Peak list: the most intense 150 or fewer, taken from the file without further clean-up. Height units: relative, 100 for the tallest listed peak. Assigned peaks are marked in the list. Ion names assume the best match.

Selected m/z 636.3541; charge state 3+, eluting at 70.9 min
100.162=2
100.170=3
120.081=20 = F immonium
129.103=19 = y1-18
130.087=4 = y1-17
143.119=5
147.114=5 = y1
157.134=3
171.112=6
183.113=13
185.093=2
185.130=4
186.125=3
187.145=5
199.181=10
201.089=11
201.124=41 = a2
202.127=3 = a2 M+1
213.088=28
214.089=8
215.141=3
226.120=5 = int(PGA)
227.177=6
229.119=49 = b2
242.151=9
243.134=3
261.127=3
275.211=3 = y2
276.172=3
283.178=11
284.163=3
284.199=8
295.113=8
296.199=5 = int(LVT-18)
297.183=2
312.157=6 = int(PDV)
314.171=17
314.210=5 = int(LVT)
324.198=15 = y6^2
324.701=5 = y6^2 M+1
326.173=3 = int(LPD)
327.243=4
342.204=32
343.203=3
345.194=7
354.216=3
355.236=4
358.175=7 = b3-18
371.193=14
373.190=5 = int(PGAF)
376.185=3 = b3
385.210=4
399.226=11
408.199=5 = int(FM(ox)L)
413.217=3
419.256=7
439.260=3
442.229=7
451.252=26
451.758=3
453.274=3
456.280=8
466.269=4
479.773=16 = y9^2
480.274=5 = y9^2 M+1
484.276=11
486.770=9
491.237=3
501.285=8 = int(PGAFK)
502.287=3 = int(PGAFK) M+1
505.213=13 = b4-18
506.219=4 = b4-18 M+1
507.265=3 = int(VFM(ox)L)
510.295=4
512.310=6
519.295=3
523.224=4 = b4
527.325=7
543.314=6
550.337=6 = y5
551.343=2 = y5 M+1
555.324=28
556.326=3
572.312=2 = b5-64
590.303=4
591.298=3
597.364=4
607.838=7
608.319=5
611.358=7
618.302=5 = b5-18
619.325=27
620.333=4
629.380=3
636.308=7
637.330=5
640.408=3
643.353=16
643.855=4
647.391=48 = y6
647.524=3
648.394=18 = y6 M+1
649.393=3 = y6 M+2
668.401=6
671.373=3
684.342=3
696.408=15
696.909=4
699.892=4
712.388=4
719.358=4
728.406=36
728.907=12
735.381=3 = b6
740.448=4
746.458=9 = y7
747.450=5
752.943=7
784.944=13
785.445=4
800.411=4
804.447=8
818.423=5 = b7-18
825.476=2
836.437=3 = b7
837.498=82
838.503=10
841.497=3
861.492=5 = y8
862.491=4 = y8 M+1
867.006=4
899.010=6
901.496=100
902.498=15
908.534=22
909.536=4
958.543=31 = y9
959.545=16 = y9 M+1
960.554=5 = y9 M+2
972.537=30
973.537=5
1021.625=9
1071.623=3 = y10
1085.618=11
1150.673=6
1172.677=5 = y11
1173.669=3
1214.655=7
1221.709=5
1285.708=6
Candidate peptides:
1) EVFM(ox)LVTLPDVPGAFKK [99%]
Theoretical neutral mass: 1906.0274 Da
Matched intensity: 31%
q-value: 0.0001
Protein match: Threonine dehydratase, mitochondrial (ILV1, P00927)
Observed mass: 1906.040 Da
Residues the ladder does not order: E1-V2, L5-V6, G13-F15

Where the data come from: Derived from Saccharomyces cerevisiae. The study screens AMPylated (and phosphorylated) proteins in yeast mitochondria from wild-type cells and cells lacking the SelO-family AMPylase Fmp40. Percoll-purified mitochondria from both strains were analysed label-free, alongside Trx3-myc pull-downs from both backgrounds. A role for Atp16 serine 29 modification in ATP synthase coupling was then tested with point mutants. The sample: material: mitochondria; genotype: fmp40 deletion; method: Orbitrap Exploris 480, DDA positive mode. Proteins were digested with trypsin. The experiment used HCD for fragmentation.